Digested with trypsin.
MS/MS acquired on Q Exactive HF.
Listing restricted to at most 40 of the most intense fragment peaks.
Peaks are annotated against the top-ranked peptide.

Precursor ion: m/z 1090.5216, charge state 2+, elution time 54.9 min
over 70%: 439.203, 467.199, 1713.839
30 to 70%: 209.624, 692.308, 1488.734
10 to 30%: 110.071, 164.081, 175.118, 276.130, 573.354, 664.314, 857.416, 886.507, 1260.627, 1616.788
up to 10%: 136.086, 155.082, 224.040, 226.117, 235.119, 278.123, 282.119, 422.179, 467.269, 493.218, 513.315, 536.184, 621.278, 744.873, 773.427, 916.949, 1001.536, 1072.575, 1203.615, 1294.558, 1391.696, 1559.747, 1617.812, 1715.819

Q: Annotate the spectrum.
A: 175.118 [y1 +R] | 573.354 [y4 +VLW] | 773.427 [y6 +AE] | 886.507 [y7 +I] | 1001.536 [y8 +D] | 1072.575 [y9 +A] | 1203.615 [y10 +M] | 1260.627 [y11 +G] | 1391.696 [y12 +M] | 1488.734 [y13 +P] | 744.873 [y13^2] | 1559.747 [y14 +A] | 1616.788 [y15 +G] | 1713.839 [y16 +P] | 857.416 [y16^2] | 467.199 [b5] | 621.278 [b7 +PG] | 692.308 [b8 +A] | 916.949 [y17-18^2] | 439.203 [a5] | 664.314 [a8] | 155.082 [int. PG] | 226.117 [int. PGA] | 235.119 [int. HP] | 282.119 [int. SGH] | 110.071 [H immonium]

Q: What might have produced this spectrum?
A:
1. ANSGHPGAPMGMADIAEVLWR	99%

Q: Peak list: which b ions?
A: b5, b7 and b8.

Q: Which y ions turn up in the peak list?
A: y1, y4, y6, y7, y8, y9, y10, y11, y12, y13, y14, y15 and y16.